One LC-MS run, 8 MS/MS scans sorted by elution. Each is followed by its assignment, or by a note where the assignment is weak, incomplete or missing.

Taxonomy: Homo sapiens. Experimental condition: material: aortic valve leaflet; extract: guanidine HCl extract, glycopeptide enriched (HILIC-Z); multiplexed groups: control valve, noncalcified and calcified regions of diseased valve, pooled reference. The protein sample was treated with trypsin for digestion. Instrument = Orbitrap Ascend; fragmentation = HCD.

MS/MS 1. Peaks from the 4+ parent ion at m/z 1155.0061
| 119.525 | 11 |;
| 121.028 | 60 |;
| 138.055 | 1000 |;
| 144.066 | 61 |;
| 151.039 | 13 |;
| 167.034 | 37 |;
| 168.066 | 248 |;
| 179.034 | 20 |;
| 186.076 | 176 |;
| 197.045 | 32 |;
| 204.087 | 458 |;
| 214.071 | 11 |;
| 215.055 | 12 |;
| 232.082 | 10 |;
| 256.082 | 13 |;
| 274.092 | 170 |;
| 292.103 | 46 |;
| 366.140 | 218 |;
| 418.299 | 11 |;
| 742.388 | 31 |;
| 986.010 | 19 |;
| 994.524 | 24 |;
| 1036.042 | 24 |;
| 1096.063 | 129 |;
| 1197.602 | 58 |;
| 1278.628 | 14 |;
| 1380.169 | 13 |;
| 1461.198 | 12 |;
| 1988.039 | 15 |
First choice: no peptide assigned

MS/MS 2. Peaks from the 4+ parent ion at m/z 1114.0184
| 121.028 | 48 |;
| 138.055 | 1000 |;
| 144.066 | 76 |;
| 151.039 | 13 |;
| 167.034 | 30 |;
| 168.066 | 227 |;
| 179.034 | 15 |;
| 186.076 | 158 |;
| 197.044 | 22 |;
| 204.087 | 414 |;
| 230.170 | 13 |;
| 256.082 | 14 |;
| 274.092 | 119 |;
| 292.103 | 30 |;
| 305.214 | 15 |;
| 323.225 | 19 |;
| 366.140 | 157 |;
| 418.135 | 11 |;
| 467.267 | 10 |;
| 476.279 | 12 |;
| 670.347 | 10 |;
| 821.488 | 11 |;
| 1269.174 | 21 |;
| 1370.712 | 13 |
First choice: no peptide assigned

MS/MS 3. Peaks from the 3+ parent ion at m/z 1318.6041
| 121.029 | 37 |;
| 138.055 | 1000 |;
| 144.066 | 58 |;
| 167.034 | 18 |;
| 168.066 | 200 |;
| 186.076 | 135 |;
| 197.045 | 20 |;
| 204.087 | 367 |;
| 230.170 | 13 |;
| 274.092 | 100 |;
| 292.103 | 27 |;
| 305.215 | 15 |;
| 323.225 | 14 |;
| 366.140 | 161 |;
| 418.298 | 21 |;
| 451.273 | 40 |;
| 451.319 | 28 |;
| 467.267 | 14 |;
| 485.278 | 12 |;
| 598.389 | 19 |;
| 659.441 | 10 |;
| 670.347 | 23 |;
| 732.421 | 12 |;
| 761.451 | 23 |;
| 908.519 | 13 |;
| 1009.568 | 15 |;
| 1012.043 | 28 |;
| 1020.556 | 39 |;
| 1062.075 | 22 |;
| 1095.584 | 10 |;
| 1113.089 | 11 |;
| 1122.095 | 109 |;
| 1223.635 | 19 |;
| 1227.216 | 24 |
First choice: (tmtpro)-LNAENN(HexNAc4Hex5NeuAc1)ATFYFK(tmtpro)
Probability correct: 90%
Species: Homo sapiens
What each peak is:
| 121.029 | 37 | "unknown";
| 138.055 | 1000 | "HexNAc fragment oxonium";
| 144.066 | 58 | "HexNAc fragment oxonium";
| 167.034 | 18 | "unknown";
| 168.066 | 200 | "HexNAc-2H2O oxonium";
| 186.076 | 135 | "HexNAc-H2O oxonium";
| 197.045 | 20 | "unknown";
| 204.087 | 367 | "HexNAc oxonium";
| 230.170 | 13 | "unknown";
| 274.092 | 100 | "NeuAc-H2O oxonium";
| 292.103 | 27 | "NeuAc oxonium";
| 305.215 | 15 | "intact tag";
| 323.225 | 14 | "unknown";
| 366.140 | 161 | "HexHexNAc oxonium";
| 418.298 | 21 | "b1";
| 451.273 | 40 | "unknown";
| 451.319 | 28 | "y1";
| 467.267 | 14 | "unknown";
| 485.278 | 12 | "unknown";
| 598.389 | 19 | "y2";
| 659.441 | 10 | "unknown";
| 670.347 | 23 | "unknown";
| 732.421 | 12 | "b4";
| 761.451 | 23 | "y3";
| 908.519 | 13 | "y4";
| 1009.568 | 15 | "y5";
| 1012.043 | 28 | "unknown";
| 1020.556 | 39 | "Y0 2+";
| 1062.075 | 22 | "unknown";
| 1095.584 | 10 | "unknown";
| 1113.089 | 11 | "unknown";
| 1122.095 | 109 | "Y1 2+";
| 1223.635 | 19 | "Y2 2+";
| 1227.216 | 24 | "unknown"

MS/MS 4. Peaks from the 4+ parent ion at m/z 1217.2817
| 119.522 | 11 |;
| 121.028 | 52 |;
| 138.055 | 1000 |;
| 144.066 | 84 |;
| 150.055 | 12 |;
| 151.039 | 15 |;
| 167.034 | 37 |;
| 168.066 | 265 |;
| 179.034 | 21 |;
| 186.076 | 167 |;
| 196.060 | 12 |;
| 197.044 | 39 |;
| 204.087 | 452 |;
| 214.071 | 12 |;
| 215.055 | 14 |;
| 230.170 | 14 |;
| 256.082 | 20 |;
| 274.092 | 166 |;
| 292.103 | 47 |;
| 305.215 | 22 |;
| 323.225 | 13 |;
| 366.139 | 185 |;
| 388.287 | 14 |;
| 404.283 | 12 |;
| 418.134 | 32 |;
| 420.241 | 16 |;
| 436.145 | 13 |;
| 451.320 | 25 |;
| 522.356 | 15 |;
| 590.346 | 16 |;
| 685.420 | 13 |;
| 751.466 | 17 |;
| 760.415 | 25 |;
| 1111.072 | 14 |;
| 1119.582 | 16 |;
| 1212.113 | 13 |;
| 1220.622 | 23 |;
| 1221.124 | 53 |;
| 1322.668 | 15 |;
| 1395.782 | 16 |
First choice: unknown

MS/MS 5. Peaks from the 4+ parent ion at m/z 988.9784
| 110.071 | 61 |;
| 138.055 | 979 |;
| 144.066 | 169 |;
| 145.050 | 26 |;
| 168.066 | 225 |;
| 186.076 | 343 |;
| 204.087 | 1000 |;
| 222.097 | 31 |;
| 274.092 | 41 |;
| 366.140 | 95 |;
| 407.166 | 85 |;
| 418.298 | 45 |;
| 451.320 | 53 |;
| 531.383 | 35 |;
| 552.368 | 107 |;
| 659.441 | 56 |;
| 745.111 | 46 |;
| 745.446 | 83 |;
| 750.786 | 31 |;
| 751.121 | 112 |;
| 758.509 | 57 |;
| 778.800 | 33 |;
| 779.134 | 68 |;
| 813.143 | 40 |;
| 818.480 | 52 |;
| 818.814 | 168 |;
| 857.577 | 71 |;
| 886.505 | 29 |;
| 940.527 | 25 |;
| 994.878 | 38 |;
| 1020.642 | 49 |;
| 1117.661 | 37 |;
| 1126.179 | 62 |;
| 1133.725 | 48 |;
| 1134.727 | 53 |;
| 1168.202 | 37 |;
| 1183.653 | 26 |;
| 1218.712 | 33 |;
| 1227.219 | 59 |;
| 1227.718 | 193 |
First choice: (tmtpro)-LLQVVYLHSNNITK(tmtpro) with an N-glycan of about 1703 Da, composition not settled
Probability correct: 90%
What each peak is:
| 110.071 | 61 | "imm(H)";
| 138.055 | 979 | "HexNAc fragment oxonium";
| 144.066 | 169 | "HexNAc fragment oxonium";
| 145.050 | 26 | "unknown";
| 168.066 | 225 | "HexNAc-2H2O oxonium";
| 186.076 | 343 | "HexNAc-H2O oxonium";
| 204.087 | 1000 | "HexNAc oxonium";
| 222.097 | 31 | "unknown";
| 274.092 | 41 | "unknown";
| 366.140 | 95 | "HexHexNAc oxonium";
| 407.166 | 85 | "unknown";
| 418.298 | 45 | "b1";
| 451.320 | 53 | "y1";
| 531.383 | 35 | "b2";
| 552.368 | 107 | "y2";
| 659.441 | 56 | "b3";
| 745.111 | 46 | "unknown";
| 745.446 | 83 | "unknown";
| 750.786 | 31 | "Y0 3+";
| 751.121 | 112 | "unknown";
| 758.509 | 57 | "b4";
| 778.800 | 33 | "unknown";
| 779.134 | 68 | "unknown";
| 813.143 | 40 | "unknown";
| 818.480 | 52 | "Y1 3+";
| 818.814 | 168 | "unknown";
| 857.577 | 71 | "b5";
| 886.505 | 29 | "unknown";
| 940.527 | 25 | "unknown";
| 994.878 | 38 | "unknown";
| 1020.642 | 49 | "b6";
| 1117.661 | 37 | "unknown";
| 1126.179 | 62 | "unknown";
| 1133.725 | 48 | "b7";
| 1134.727 | 53 | "b7 M+1";
| 1168.202 | 37 | "unknown";
| 1183.653 | 26 | "unknown";
| 1218.712 | 33 | "unknown";
| 1227.219 | 59 | "Y1 2+";
| 1227.718 | 193 | "unknown"

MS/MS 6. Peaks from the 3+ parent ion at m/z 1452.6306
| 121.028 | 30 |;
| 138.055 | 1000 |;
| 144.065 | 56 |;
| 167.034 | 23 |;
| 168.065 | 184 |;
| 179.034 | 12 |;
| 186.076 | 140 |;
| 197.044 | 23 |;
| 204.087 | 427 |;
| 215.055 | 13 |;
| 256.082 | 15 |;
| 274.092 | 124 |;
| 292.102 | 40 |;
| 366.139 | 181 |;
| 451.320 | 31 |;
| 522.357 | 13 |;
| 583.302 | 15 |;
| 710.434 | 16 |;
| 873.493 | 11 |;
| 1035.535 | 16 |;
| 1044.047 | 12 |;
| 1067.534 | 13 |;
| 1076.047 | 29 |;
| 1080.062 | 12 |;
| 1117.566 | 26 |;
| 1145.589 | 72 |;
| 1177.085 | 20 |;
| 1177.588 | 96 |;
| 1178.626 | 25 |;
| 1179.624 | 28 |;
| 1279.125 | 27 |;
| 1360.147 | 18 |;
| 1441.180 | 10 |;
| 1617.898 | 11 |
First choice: (tmtpro)-YDFN(HexNAc4Hex5NeuAc2)SSM(ox)LYSTAK(tmtpro)
Probability correct: 90%
Species: Homo sapiens
What each peak is:
| 121.028 | 30 | "unknown";
| 138.055 | 1000 | "HexNAc fragment oxonium";
| 144.065 | 56 | "HexNAc fragment oxonium";
| 167.034 | 23 | "unknown";
| 168.065 | 184 | "HexNAc-2H2O oxonium";
| 179.034 | 12 | "unknown";
| 186.076 | 140 | "HexNAc-H2O oxonium";
| 197.044 | 23 | "unknown";
| 204.087 | 427 | "HexNAc oxonium";
| 215.055 | 13 | "unknown";
| 256.082 | 15 | "unknown";
| 274.092 | 124 | "NeuAc-H2O oxonium";
| 292.102 | 40 | "NeuAc oxonium";
| 366.139 | 181 | "HexHexNAc oxonium";
| 451.320 | 31 | "y1";
| 522.357 | 13 | "y2";
| 583.302 | 15 | "b2";
| 710.434 | 16 | "y4";
| 873.493 | 11 | "y5";
| 1035.535 | 16 | "unknown";
| 1044.047 | 12 | "unknown";
| 1067.534 | 13 | "unknown";
| 1076.047 | 29 | "Y0 2+";
| 1080.062 | 12 | "unknown";
| 1117.566 | 26 | "unknown";
| 1145.589 | 72 | "unknown";
| 1177.085 | 20 | "unknown";
| 1177.588 | 96 | "Y1 2+";
| 1178.626 | 25 | "unknown";
| 1179.624 | 28 | "unknown";
| 1279.125 | 27 | "Y2 2+";
| 1360.147 | 18 | "Y3 2+";
| 1441.180 | 10 | "Y4 2+";
| 1617.898 | 11 | "unknown"

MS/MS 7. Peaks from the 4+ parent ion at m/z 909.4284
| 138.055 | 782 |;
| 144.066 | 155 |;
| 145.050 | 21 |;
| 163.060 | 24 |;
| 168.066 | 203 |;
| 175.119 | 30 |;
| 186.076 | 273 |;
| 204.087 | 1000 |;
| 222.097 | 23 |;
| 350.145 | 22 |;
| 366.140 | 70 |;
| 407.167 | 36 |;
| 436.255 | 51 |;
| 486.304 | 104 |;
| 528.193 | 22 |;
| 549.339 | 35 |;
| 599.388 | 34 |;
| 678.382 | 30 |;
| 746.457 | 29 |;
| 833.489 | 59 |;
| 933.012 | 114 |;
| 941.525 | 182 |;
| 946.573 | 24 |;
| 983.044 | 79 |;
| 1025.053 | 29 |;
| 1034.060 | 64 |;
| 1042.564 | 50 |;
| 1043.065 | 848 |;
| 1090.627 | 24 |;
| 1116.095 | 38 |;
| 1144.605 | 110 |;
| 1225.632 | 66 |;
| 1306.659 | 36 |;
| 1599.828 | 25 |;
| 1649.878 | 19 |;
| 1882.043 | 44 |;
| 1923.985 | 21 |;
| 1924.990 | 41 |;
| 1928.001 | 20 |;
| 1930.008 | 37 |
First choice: (tmtpro)-MIENGSLSFLPTLR plus an N-glycan near 1753 Da; its composition is open
Probability correct: 90%
What each peak is:
| 138.055 | 782 | "HexNAc fragment oxonium";
| 144.066 | 155 | "HexNAc fragment oxonium";
| 145.050 | 21 | "unknown";
| 163.060 | 24 | "unknown";
| 168.066 | 203 | "HexNAc-2H2O oxonium";
| 175.119 | 30 | "y1";
| 186.076 | 273 | "HexNAc-H2O oxonium";
| 204.087 | 1000 | "HexNAc oxonium";
| 222.097 | 23 | "unknown";
| 350.145 | 22 | "unknown";
| 366.140 | 70 | "HexHexNAc oxonium";
| 407.167 | 36 | "unknown";
| 436.255 | 51 | "b1";
| 486.304 | 104 | "y4";
| 528.193 | 22 | "Hex2HexNAc oxonium";
| 549.339 | 35 | "b2";
| 599.388 | 34 | "y5";
| 678.382 | 30 | "b3";
| 746.457 | 29 | "y6";
| 833.489 | 59 | "y7";
| 933.012 | 114 | "unknown";
| 941.525 | 182 | "Y0 2+";
| 946.573 | 24 | "y8";
| 983.044 | 79 | "unknown";
| 1025.053 | 29 | "unknown";
| 1034.060 | 64 | "unknown";
| 1042.564 | 50 | "unknown";
| 1043.065 | 848 | "Y1 2+";
| 1090.627 | 24 | "y10";
| 1116.095 | 38 | "Y1+Fuc 2+";
| 1144.605 | 110 | "Y2 2+";
| 1225.632 | 66 | "Y3 2+";
| 1306.659 | 36 | "Y4 2+";
| 1599.828 | 25 | "unknown";
| 1649.878 | 19 | "unknown";
| 1882.043 | 44 | "Y0";
| 1923.985 | 21 | "unknown";
| 1924.990 | 41 | "unknown";
| 1928.001 | 20 | "unknown";
| 1930.008 | 37 | "unknown"

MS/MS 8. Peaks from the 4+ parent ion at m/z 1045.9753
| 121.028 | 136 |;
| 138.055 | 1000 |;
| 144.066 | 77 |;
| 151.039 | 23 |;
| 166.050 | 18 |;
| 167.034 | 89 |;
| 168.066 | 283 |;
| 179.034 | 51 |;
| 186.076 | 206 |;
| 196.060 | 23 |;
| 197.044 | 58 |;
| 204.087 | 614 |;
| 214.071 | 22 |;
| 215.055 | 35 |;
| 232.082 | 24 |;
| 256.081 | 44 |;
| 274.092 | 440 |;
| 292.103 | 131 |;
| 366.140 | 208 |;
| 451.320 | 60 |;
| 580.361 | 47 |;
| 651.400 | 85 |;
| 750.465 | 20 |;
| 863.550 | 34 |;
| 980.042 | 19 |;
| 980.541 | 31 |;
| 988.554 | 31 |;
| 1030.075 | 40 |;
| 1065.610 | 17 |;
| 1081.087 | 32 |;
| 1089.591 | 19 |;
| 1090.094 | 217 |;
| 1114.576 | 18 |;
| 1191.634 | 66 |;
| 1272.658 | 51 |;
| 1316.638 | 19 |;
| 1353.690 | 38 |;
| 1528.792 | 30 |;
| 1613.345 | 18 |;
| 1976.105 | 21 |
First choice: (tmtpro)-N(HexNAc4Hex5NeuAc2)MTLFSDLVAEK(tmtpro)
Probability correct: 90%
Species: Homo sapiens
What each peak is:
| 121.028 | 136 | "unknown";
| 138.055 | 1000 | "HexNAc fragment oxonium";
| 144.066 | 77 | "HexNAc fragment oxonium";
| 151.039 | 23 | "unknown";
| 166.050 | 18 | "unknown";
| 167.034 | 89 | "unknown";
| 168.066 | 283 | "HexNAc-2H2O oxonium";
| 179.034 | 51 | "unknown";
| 186.076 | 206 | "HexNAc-H2O oxonium";
| 196.060 | 23 | "unknown";
| 197.044 | 58 | "unknown";
| 204.087 | 614 | "HexNAc oxonium";
| 214.071 | 22 | "unknown";
| 215.055 | 35 | "unknown";
| 232.082 | 24 | "unknown";
| 256.081 | 44 | "unknown";
| 274.092 | 440 | "NeuAc-H2O oxonium";
| 292.103 | 131 | "NeuAc oxonium";
| 366.140 | 208 | "HexHexNAc oxonium";
| 451.320 | 60 | "y1";
| 580.361 | 47 | "y2";
| 651.400 | 85 | "y3";
| 750.465 | 20 | "y4";
| 863.550 | 34 | "y5";
| 980.042 | 19 | "unknown";
| 980.541 | 31 | "unknown";
| 988.554 | 31 | "Y0 2+";
| 1030.075 | 40 | "unknown";
| 1065.610 | 17 | "y7";
| 1081.087 | 32 | "unknown";
| 1089.591 | 19 | "unknown";
| 1090.094 | 217 | "Y1 2+";
| 1114.576 | 18 | "unknown";
| 1191.634 | 66 | "Y2 2+";
| 1272.658 | 51 | "Y3 2+";
| 1316.638 | 19 | "unknown";
| 1353.690 | 38 | "Y4 2+";
| 1528.792 | 30 | "unknown";
| 1613.345 | 18 | "unknown";
| 1976.105 | 21 | "Y0"